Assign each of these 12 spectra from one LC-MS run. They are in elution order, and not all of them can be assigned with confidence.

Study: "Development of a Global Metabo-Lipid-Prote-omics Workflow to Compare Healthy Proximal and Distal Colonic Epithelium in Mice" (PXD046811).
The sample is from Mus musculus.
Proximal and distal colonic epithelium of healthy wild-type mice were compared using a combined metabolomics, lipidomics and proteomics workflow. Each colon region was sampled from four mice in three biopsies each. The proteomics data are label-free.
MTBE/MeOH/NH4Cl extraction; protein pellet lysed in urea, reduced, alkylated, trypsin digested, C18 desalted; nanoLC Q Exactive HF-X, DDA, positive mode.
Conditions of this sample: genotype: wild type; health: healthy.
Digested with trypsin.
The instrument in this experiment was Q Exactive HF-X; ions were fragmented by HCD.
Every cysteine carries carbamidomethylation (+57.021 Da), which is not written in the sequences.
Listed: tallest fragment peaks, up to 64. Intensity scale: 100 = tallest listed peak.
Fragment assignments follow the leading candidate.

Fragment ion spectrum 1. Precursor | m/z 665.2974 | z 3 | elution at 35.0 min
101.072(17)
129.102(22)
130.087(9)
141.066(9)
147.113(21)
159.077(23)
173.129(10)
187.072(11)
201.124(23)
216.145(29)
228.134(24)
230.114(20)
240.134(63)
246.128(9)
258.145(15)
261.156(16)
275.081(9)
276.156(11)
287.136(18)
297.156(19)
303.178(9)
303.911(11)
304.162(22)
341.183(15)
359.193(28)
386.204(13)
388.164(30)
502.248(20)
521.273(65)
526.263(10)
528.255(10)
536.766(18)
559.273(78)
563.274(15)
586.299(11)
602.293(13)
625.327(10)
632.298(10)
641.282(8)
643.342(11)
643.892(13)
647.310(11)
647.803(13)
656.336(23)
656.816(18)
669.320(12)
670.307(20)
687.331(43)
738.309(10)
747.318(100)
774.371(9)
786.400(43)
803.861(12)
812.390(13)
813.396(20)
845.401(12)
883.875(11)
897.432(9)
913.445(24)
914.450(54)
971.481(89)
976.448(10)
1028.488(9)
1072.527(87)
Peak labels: 304.162 y2, 641.282 y11^2, 747.318 y13^2, 803.861 y14^2, 883.875 y15^2, 228.134 b2, 388.164 b3, 287.136 y2-NH3, 738.309 y13-H2O^2, 101.072 Imm-Q
Peptide matches:
1. INCIPDQSSNKGTCDER, very likely
Probable second peptide in the scan: GTVTGQVQGPEEK (2+, m/z 665.34): 147.113 y1, 159.077 b2, 258.145 b3, 276.156 y2, 359.193 b4, 502.248 y4, 559.273 y5, 643.342 b7, 687.331 y6, 786.400 y7, 971.481 y9, 1072.527 y10

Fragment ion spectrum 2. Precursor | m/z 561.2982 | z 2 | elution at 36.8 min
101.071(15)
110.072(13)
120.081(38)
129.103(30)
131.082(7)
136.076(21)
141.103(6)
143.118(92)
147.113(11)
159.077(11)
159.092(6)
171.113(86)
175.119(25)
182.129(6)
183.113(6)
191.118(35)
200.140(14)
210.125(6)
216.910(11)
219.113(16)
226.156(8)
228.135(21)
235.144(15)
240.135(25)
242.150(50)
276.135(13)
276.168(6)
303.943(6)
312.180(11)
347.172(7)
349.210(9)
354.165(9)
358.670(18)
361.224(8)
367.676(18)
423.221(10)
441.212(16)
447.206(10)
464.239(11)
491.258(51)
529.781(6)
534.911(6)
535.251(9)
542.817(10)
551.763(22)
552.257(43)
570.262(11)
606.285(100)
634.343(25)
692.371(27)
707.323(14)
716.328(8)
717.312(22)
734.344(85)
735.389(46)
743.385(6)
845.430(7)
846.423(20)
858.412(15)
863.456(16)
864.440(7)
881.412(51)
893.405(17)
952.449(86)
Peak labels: 147.113 y1, 349.210 y3, 464.239 y4, 634.343 y6, 735.389 y7, 863.456 y8, 159.077 b2, 129.103 y1-H2O, 447.206 y4-NH3, 845.430 y8-H2O, 846.423 y8-NH3, 423.221 y8-H2O^2, 240.135 b3-H2O, 131.082 a2, 101.071 Imm-Q
Peptide matches:
1. GTVQTGLDTTK via the M+1 peak, very likely

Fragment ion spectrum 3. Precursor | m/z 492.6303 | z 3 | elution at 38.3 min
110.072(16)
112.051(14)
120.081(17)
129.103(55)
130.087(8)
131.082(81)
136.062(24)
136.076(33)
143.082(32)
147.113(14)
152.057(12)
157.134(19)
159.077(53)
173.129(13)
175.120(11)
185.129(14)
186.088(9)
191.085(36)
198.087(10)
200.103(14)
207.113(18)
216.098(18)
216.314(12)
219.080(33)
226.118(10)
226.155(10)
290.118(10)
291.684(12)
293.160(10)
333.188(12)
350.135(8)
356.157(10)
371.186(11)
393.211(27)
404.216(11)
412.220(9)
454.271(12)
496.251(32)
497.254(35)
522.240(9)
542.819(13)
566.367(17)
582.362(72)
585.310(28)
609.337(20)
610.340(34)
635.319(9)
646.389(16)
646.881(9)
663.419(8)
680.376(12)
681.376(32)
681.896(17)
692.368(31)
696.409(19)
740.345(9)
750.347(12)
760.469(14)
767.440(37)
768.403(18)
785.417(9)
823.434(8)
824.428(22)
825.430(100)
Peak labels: 147.113 y1, 566.367 y5, 663.419 y6, 760.469 y7, 681.896 y12^2, 185.129 b2, 129.103 y1-H2O, 130.087 y1-NH3, 157.134 a2, 120.081 Imm-F
Peptide matches:
1. LAFQQKPPPPPKK, very likely
Probable second peptide in the scan: SAGSALYASR (2+, m/z 491.75): 159.077 b2, 175.120 y1, 216.098 b3, 333.188 y3, 496.251 y4, 609.337 y5, 680.376 y6, 824.428 y8

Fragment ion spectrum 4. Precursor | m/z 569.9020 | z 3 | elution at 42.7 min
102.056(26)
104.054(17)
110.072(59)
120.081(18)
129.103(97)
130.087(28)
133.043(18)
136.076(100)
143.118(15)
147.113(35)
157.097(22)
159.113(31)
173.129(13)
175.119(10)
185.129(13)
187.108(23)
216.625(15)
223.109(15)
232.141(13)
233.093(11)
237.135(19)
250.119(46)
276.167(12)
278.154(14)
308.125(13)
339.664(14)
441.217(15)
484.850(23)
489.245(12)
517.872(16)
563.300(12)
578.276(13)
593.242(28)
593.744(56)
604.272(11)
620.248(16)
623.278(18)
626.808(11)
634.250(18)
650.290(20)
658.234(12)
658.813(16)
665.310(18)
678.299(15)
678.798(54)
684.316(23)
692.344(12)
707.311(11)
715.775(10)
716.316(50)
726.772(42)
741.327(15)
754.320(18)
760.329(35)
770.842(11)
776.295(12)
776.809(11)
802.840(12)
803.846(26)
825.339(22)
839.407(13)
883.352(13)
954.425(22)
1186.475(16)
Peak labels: 147.113 y1, 278.154 y2, 441.217 y3, 578.276 y4, 665.310 y5, 825.339 y6, 658.234 y10^2, 726.772 y11^2, 484.850 y11^3, 776.295 y12^2, 517.872 y12^3, 157.097 b2, 623.278 b6, 754.320 b7, 883.352 b8, 634.250 b11^2, 715.775 b12^2, 130.087 y1-NH3, 129.103 a2, 237.135 internal VH, 102.056 Imm-E, 104.054 Imm-M, 110.072 Imm-H, 133.043 Imm-C(cam), 136.076 Imm-Y
Peptide matches:
1. GVVHDDMECSHYMK, near certain

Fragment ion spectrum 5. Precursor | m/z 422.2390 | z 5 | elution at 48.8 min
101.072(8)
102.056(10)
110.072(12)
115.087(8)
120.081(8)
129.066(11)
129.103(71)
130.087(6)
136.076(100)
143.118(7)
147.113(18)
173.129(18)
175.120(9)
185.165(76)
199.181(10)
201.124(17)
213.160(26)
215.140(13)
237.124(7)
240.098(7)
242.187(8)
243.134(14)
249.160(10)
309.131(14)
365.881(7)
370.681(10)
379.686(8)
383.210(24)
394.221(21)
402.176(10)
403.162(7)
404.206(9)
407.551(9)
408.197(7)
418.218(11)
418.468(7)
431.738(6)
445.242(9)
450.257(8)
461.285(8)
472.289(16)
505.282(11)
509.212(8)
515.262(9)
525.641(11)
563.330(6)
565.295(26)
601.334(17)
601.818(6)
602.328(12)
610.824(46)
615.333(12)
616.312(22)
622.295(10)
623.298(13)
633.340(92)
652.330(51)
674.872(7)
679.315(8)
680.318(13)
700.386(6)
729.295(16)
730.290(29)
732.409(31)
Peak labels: 147.113 y1, 445.242 y4, 610.824 y11^2, 407.551 y11^3, 674.872 y12^2, 525.641 y14^3, 563.330 y15^3, 129.103 y1-H2O, 130.087 y1-NH3, 404.206 y7-NH3^2, 601.818 y11-H2O^2, 240.098 b2-NH3, 402.176 b3-H2O, 403.162 b3-NH3, 515.262 b4-H2O, 101.072 a1, 102.056 Imm-E, 110.072 Imm-H, 136.076 Imm-Y
Peptide matches:
1. QQYIILKPGEIHKNPSNK, very likely

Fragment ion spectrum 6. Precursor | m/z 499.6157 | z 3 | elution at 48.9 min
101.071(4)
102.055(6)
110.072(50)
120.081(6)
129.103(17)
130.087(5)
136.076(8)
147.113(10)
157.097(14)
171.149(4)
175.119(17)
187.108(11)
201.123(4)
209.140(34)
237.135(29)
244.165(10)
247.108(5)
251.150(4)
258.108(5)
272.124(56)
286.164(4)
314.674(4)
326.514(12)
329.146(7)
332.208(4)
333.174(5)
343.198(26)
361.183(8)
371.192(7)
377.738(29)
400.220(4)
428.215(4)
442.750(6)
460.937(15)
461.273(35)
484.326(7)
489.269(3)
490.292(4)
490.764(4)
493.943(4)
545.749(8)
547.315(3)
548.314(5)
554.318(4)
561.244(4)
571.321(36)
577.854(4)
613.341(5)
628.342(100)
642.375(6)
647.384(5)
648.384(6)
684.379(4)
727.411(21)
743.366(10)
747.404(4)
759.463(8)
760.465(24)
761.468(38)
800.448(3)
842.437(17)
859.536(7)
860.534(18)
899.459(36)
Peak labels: 175.119 y1, 484.326 y4, 377.738 y7^2, 461.273 y13^3, 628.342 b6, 314.674 b6^2, 743.366 b7, 554.318 y10-NH3^2, 493.943 parent-NH3^3, 272.124 internal VDG, 329.146 internal VDGG
Peptide matches:
1. DGSLRVDGGRPVLR, very likely

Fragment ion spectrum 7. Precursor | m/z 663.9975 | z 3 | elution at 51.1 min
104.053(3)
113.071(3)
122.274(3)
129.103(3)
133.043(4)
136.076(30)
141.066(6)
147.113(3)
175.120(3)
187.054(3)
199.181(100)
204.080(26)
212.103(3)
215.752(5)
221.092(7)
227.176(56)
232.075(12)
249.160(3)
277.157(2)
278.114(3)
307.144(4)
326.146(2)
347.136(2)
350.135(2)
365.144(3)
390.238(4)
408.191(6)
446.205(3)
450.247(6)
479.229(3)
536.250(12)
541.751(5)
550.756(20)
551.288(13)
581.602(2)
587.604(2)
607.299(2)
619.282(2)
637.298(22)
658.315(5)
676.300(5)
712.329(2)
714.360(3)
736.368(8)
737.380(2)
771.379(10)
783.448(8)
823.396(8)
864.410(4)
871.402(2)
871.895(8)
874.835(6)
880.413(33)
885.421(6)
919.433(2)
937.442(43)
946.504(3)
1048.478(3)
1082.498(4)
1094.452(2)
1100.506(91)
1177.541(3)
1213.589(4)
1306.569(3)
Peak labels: 175.120 y1, 783.448 y7, 1094.452 b10, 658.315 parent-NH3^3, 136.076 Imm-Y
Peptide matches:
1. AGSRYEDSNNLGTSHLLR, toss-up
Probable second peptide in the scan: IIYGGSVTGATCK (2+, m/z 663.84): 147.113 y1, 227.176 b2, 307.144 y2, 390.238 b3, 408.191 y3, 479.229 y4, 536.250 y5, 637.298 y6, 736.368 y7, 823.396 y8, 880.413 y9, 937.442 y10, 1100.506 y11, 1213.589 y12

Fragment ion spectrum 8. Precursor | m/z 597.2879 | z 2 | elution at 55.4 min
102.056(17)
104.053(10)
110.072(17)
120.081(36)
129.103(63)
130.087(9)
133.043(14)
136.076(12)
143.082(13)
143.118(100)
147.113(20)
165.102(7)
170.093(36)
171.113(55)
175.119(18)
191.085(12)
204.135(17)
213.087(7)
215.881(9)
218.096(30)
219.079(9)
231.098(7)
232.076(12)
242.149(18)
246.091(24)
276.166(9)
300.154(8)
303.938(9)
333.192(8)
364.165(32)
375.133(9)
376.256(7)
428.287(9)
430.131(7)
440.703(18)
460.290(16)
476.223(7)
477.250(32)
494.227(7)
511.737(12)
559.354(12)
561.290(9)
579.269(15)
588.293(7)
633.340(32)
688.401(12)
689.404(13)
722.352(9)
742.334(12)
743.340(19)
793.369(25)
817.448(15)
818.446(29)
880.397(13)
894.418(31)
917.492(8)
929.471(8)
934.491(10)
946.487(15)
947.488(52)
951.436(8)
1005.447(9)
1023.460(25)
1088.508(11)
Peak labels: 147.113 y1, 204.135 y2, 364.165 y3, 477.250 y4, 633.340 y6, 793.369 y7, 894.418 y8, 1023.460 y9, 171.113 b2, 300.154 b3, 129.103 y1-H2O, 130.087 y1-NH3, 1005.447 y9-H2O, 143.118 a2, 102.056 Imm-E, 133.043 Imm-C(cam)
Peptide matches:
1. GIETCGVLCGK, near certain
Probable second peptide in the scan: NMEEEVAITR (2+, m/z 596.29): 175.119 y1, 246.091 b2, 276.166 y2, 375.133 b3, 460.290 y4, 559.354 y5, 688.401 y6, 817.448 y7, 946.487 y8

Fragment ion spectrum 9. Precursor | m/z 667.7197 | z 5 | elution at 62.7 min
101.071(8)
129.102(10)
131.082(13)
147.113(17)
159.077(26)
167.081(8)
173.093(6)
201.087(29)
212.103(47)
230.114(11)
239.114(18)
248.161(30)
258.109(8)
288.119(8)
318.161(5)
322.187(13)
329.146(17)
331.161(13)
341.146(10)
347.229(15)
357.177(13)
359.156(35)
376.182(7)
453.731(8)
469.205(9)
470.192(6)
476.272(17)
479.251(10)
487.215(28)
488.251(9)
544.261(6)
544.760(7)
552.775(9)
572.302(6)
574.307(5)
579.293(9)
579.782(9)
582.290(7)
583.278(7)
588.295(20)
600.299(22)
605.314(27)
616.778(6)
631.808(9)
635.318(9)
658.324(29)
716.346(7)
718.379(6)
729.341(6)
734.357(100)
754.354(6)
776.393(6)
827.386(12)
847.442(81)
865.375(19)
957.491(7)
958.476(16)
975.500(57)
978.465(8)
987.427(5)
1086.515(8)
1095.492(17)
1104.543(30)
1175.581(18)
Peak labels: 322.187 y2, 635.318 y5, 318.161 y5^2, 718.379 y12^2, 479.251 y12^3, 159.077 b2, 453.731 b8^2, 574.307 b10^2, 827.386 b14^2, 131.082 a2, 101.071 Imm-Q
Peptide matches:
1. ASTRPQHQIQFDEDMDSSLKQEKPTDFR, very likely
Probable second peptide in the scan: ASAEQIEEEVTK (2+, m/z 667.33): 147.113 y1, 230.114 b3, 248.161 y2, 347.229 y3, 359.156 b4, 476.272 y4, 487.215 b5, 600.299 b6, 605.314 y5, 729.341 b7, 734.357 y6, 847.442 y7, 975.500 y8, 987.427 b9, 1104.543 y9, 1175.581 y10

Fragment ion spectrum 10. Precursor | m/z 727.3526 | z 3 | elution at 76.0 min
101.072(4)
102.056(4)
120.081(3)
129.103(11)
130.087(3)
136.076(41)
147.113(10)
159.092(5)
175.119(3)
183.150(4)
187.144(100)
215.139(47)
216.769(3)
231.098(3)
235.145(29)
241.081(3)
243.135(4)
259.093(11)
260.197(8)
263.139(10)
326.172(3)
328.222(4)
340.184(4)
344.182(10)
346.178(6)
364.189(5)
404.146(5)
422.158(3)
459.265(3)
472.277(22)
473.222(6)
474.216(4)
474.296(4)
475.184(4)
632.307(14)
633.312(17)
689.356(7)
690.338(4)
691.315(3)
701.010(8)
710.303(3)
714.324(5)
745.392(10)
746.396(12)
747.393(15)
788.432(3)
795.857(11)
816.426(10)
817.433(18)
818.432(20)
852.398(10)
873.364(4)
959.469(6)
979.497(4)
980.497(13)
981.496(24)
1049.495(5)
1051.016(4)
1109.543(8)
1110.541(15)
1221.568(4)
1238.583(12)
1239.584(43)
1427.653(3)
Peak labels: 175.119 y1, 689.356 y6, 788.432 y7, 747.393 y13^2, 873.364 b7, 101.072 Imm-Q, 102.056 Imm-E, 136.076 Imm-Y, 159.092 Imm-W
Peptide matches:
1. WAEYHADIYDKVSGELQR, very likely
Probable second peptide in the scan: TIEEYAICPDLK (2+, m/z 726.36): 147.113 y1, 215.139 b2, 260.197 y2, 344.182 b3, 472.277 y4, 632.307 y5, 745.392 y6, 979.497 y8

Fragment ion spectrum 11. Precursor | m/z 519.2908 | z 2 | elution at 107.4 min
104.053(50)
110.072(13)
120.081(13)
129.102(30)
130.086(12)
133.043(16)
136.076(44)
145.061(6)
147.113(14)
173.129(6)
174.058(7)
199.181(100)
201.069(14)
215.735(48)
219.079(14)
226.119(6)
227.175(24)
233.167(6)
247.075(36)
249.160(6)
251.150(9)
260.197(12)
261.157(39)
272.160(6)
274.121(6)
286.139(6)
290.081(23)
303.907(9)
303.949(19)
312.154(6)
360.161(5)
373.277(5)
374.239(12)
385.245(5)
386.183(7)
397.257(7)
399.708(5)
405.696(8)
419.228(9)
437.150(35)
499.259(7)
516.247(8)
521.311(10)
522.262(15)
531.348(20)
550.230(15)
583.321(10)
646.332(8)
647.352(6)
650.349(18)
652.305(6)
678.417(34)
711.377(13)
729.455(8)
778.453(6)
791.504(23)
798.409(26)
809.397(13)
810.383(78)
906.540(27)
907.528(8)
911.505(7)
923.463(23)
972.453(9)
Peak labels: 147.113 y1, 260.197 y2, 373.277 y3, 531.348 y5, 678.417 y6, 791.504 y7, 906.540 y8, 247.075 b2, 360.161 b3, 129.102 y1-H2O, 130.086 y1-NH3, 219.079 a2, 272.160 internal SAL, 385.245 internal SALI, 419.228 internal LFSA, 104.053 Imm-M, 120.081 Imm-F
Peptide matches:
1. MDLFSALIK, near certain

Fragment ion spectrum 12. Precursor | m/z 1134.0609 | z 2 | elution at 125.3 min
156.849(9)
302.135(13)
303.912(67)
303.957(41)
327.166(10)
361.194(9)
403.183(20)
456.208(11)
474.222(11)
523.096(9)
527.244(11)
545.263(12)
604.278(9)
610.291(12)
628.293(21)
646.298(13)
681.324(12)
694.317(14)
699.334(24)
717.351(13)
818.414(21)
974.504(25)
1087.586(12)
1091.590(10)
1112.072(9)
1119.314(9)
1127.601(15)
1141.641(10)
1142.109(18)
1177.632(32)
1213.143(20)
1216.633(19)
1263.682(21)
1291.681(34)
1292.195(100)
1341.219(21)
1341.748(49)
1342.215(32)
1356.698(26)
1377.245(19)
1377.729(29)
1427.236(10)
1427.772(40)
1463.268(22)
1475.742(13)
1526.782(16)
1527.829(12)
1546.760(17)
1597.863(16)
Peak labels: 361.194 y2, 604.278 y4, 818.414 y6, 974.504 y8, 1087.586 y9, 1216.633 y10, 1475.742 y12, 1546.760 y13
Peptide matches:
1. SLSAYAQACVELGVTLENWR, very likely